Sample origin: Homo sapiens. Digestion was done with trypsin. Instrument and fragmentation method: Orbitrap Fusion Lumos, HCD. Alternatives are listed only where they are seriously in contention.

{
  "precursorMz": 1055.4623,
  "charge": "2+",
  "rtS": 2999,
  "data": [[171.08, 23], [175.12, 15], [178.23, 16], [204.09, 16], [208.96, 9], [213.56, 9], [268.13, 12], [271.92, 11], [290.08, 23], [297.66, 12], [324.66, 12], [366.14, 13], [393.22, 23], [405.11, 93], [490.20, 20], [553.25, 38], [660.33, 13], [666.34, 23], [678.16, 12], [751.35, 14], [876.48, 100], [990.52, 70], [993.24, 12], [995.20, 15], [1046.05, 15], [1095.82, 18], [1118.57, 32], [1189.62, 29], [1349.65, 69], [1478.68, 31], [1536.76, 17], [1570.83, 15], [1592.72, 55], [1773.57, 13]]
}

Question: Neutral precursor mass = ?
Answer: Evaluating 2 × (m/z − 1.00728) gives 2108.910 Da.

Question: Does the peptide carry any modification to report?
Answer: Yes (carbamidomethylation on C1, carbamidomethylation on C7 and carbamidomethylation on C14).

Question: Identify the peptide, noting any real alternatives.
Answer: C(cam)EDINEC(cam)AQNPLLC(cam)AFR
Match probability: 99%
Alternatives: none close

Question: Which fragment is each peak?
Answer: 175.12 [y1+] | 393.22 [y3+] | 553.25 [y4+] | 666.34 [y5+] | 876.48 [y7+] | 990.52 [y8+] | 1118.57 [y9+] | 1189.62 [y10+] | 1349.65 [y11+] | 1478.68 [y12+] | 1592.72 [y13+] | 290.08 [b2+] | 405.11 [b3+]

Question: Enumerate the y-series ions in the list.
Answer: y1, y3, y4, y5, y7, y8, y9, y10, y11, y12 and y13.

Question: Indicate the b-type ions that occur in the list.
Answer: b2 and b3.